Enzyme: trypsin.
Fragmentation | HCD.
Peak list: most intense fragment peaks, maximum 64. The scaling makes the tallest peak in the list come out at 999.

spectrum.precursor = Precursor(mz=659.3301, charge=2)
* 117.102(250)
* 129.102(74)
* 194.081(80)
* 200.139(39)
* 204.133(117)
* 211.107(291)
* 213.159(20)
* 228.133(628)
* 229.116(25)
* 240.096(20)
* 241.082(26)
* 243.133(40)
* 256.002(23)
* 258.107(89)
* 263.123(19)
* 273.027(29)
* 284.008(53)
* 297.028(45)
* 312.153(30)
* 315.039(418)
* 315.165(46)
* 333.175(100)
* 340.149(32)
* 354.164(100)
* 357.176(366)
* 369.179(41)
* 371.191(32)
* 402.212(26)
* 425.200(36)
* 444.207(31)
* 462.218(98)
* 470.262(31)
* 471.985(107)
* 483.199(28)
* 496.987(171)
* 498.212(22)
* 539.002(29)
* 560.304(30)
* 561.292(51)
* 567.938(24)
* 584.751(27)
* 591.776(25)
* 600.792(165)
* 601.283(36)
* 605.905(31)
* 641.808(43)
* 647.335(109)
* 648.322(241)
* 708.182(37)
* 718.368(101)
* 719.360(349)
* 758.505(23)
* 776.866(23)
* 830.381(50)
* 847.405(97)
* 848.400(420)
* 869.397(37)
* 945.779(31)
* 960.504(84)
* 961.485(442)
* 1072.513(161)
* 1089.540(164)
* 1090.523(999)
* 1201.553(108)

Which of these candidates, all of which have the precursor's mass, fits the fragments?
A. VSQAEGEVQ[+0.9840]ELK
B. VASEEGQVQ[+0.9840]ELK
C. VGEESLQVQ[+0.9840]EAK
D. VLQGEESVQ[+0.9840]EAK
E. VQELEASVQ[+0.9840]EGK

Pick E, VQELEASVQ[+0.9840]EGK. Matched b and y ion counts: 2 for A, 0 for B, 0 for C, 1 for D and 12 for E.

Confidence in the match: 0.99
Interpreted peaks:
ion	m/z
y1-H2O+	129.10
a2+	200.14
y2+	204.13
b2-NH3+	211.11
b2+	228.13
internal VQ[+0.9840]	229.12
internal QE-H2O	240.10
internal EL	243.13
internal QE	258.11
y3-H2O+	315.17
y3+	333.18
b3-NH3+	340.15
b3+	357.18
internal QEL	371.19
y4-H2O+	444.21
y4+	462.22
b4+	470.26
y5+	561.29
y11-H2O++	600.79
y11-NH3++	601.28
y6+	648.32
y7+	719.36
y8-H2O+	830.38
y8+	848.40
y9+	961.49
y10-H2O+	1072.51
y10+	1090.52
y11-NH3+	1201.55